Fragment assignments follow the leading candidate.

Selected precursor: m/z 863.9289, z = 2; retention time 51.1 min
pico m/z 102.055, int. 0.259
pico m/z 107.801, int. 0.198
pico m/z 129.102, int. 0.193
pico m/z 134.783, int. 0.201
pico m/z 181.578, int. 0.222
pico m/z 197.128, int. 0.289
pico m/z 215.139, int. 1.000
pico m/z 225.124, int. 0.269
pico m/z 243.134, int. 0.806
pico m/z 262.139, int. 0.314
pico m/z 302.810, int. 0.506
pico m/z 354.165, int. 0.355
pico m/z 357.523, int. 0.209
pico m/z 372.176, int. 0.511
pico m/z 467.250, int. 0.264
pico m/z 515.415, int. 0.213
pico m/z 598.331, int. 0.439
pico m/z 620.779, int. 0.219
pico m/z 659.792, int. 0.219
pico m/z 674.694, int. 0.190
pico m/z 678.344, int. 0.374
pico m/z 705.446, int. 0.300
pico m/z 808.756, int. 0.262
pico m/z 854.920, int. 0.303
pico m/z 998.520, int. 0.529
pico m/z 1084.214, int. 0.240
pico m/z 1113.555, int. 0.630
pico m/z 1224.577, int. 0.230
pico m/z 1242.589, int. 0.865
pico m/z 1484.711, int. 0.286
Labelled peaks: y2+ at 262.139 | y5+ at 598.331 | y9+ at 998.520 | y10+ at 1113.555 | y11+ at 1242.589 | y12++ at 678.344 | y13+ at 1484.711 | b2+ at 243.134 | b3+ at 372.176 | y1-H2O+ at 129.102 | y11-H2O+ at 1224.577 | b2-H2O+ at 225.124 | b3-H2O+ at 354.165 | b4-H2O+ at 467.250 | a1+ at 102.055 | a2+ at 215.139 | p-H2O++ at 854.920
Proposed sequence: EIELEDGETIHAKDK
Match probability: 99%
Modified residues: none
Formula: C73H119N19O29
Error: +0.7 ppm
Share of listed intensity explained: 70%
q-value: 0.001
Observed mass: 1725.843 Da
Residues the ladder does not order: E1-I2, G7-I10, H11-K13, D14-K15

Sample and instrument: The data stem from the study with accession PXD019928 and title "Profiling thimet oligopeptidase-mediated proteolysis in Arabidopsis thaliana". The sample was obtained from Arabidopsis thaliana. Experimental condition: strain: Col-0; material: leaf (rosette); time: 6 weeks; extract: TCA/acetone extract, SCX peptide enrichment. Proteins were digested with trypsin. Mass spectrometer used: Q Exactive HF-X.